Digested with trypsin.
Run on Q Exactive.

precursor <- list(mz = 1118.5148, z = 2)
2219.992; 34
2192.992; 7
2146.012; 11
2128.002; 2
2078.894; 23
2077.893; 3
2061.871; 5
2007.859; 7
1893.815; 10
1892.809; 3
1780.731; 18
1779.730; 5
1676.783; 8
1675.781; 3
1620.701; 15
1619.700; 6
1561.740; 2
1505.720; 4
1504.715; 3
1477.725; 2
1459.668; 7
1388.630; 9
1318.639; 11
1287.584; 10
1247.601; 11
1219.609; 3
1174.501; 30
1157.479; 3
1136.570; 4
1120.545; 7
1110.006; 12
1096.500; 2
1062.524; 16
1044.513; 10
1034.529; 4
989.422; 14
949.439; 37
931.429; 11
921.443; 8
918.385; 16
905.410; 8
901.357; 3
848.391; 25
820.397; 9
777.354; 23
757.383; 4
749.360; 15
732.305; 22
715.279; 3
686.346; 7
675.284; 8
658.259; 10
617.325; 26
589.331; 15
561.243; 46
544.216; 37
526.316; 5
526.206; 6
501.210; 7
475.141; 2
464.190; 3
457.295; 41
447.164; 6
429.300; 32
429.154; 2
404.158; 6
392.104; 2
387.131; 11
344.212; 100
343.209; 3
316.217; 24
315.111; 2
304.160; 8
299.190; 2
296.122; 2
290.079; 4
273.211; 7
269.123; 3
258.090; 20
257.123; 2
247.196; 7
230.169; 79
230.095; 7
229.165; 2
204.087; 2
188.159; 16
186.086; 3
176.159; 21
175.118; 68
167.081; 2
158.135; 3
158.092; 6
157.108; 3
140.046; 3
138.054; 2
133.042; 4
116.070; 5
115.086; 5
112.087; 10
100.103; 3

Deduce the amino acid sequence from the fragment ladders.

The 2+ precursor at m/z 1118.5148 corresponds to a neutral mass of 2235.015 Da.

y ladder (C-terminus first), start = water + proton (19.018):
y1 175.118: +156.100 = R
y2 304.160: +129.042 = E
y3 464.190: +160.030 = C(+57.02)
y4 561.243: +97.053 = P
y5 675.284: +114.041 = N
y6 732.305: +57.021 = G
y7 918.385: +186.080 = W
y8 989.422: +71.037 = A
y10 1174.501: +185.079 = a mass that would fit A + N, or G + Q
y11 1287.584: +113.083 = L/I
y12 1388.630: +101.046 = T
y13 1459.668: +71.038 = A
y14 1619.700: +160.032 = C(+57.02)
y15 1779.730: +160.030 = C(+57.02)
y16 1892.809: +113.079 = L/I
Whole peptide (MH+) minus the last y ion: 343.21 = N with the terminal +229.16

The b series is read from the N-terminus and starts from a proton (1.007):
b1 344.212: +343.205 = N with the terminal +229.16
b2 457.295: +113.083 = L/I
b3 617.325: +160.030 = C(+57.02)
b4 777.354: +160.029 = C(+57.02)
b5 848.391: +71.037 = A
b6 949.439: +101.048 = T
b7 1062.524: +113.085 = L/I
b9 1247.601: +185.077 = a mass that would fit A + N, or G + Q
b10 1318.639: +71.038 = A
b11 1504.715: +186.076 = W
b12 1561.740: +57.025 = G
b13 1675.781: +114.041 = N

From these steps alone: [TMT6plex]-NLC[Carbamidomethyl]C[Carbamidomethyl]ATL[gap 185.077]AWGNPC[Carbamidomethyl]ER. L = Leu or Ile.

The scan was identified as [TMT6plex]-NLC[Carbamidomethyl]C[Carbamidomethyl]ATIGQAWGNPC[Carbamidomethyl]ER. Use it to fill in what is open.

The gap of 185.077 is GQ, calculated 185.080.
Whole peptide: calculated 2235.019 Da, measured 2235.015.

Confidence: near certain
Fragment ions:
* 112.087 = imm R-NH3
* 133.042 = imm C(cam)
* 157.108 = y1-H2O
* 158.092 = y1-NH3
* 175.118 = y1
* 186.086 = internal GQ
* 230.095 = internal PC[Carbamidomethyl]-CO
* 230.169 = tag ion
* 257.123 = internal GQA
* 258.090 = internal PC[Carbamidomethyl]
* 269.123 = internal GNP
* 290.079 = internal C[Carbamidomethyl]E
* 304.160 = y2
* 316.217 = a1
* 344.212 = b1
* 387.131 = internal PC[Carbamidomethyl]E
* 392.104 = internal C[Carbamidomethyl]C[Carbamidomethyl]A
* 429.154 = internal GNPC[Carbamidomethyl]
* 429.300 = a2
* 447.164 = y3-NH3
* 457.295 = b2
* 464.190 = y3
* 544.216 = y4-NH3
* 561.243 = y4
* 589.331 = a3
* 617.325 = b3
* 658.259 = y5-NH3
* 675.284 = y5
* 715.279 = y6-NH3
* 732.305 = y6
* 749.360 = a4
* 777.354 = b4
* 820.397 = a5
* 848.391 = b5
* 901.357 = y7-NH3
* 918.385 = y7
* 921.443 = a6
* 931.429 = b6-H2O
* 949.439 = b6
* 989.422 = y8
* 1034.529 = a7
* 1044.513 = b7-H2O
* 1062.524 = b7
* 1110.006 = precursor-NH3++
* 1157.479 = y10-NH3
* 1174.501 = y10
* 1219.609 = a9
* 1247.601 = b9
* 1287.584 = y11
* 1318.639 = b10
* 1388.630 = y12
* 1459.668 = y13
* 1504.715 = b11
* 1505.720 = b11 isotope
* 1561.740 = b12
* 1619.700 = y14
* 1675.781 = b13
* 1779.730 = y15
* 1892.809 = y16